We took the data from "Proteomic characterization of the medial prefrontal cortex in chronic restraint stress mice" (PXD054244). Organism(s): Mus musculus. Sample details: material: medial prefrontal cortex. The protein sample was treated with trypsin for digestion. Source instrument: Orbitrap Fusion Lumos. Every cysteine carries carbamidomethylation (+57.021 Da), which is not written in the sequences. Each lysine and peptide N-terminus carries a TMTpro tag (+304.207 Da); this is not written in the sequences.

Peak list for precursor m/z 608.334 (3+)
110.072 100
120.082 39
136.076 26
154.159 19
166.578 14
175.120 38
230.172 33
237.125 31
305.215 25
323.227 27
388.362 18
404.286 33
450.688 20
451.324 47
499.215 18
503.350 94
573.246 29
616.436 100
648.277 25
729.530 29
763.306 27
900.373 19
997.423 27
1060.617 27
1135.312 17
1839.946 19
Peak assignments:
  110.07 imm(H)
  175.12 y1
  305.22 tag ion
  404.29 b1
  450.69 y7++
  499.22 y8++
  503.35 b2
  616.44 b3
  648.28 y5
  729.53 b4
  763.31 y6
  900.37 y7
  997.42 y8
Suggested sequence: VVIIPPHDDCTPR (near certain)
PTMs: only the fixed ones; Elemental formula: C74[13C]7H132N20[15N]2O23S; Intensity explained: 62%; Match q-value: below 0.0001; From protein: Signal-induced proliferation-associated 1-like protein 1 (Sipa1l1, Q8C0T5); Protein's organism: Mus musculus; Observed mass: 1821.980 Da